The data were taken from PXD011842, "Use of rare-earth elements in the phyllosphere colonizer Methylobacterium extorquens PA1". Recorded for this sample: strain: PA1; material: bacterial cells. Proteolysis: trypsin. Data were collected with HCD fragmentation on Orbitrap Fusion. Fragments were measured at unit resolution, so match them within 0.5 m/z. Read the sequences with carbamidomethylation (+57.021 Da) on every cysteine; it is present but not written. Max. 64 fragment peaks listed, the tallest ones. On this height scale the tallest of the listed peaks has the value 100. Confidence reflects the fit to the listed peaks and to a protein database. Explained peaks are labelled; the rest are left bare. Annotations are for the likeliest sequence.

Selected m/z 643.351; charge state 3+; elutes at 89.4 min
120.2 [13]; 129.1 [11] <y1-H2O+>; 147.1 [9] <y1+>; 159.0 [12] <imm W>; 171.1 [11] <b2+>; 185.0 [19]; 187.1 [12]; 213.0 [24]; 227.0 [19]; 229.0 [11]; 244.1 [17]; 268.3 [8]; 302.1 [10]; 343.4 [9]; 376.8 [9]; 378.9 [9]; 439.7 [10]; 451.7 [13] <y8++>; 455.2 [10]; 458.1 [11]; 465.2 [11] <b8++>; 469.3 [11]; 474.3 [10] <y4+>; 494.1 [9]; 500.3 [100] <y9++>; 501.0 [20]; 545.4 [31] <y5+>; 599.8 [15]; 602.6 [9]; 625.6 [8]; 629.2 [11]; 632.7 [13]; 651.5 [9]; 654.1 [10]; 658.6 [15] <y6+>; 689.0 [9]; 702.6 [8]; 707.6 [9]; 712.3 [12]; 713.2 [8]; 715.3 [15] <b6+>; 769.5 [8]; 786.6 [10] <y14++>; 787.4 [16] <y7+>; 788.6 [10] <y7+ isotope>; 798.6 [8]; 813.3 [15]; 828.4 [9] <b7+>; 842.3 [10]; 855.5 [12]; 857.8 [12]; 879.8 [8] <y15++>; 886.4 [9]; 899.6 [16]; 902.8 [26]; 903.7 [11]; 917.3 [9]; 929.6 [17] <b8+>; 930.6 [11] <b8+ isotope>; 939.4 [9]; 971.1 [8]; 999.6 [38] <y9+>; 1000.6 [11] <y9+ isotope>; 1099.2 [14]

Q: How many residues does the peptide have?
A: 17 amino acid residues.

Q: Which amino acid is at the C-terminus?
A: Residue: lysine (K).

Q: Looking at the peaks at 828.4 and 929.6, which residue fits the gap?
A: The separation is 101.2, consistent with threonine (T) at residue mass 101.0.

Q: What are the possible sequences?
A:
1. LGWDKDLTPDELATILK (prob. 0.99)

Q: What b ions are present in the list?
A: b2, b6, b7 and b8.

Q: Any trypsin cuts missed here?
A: 1 in total, after K5.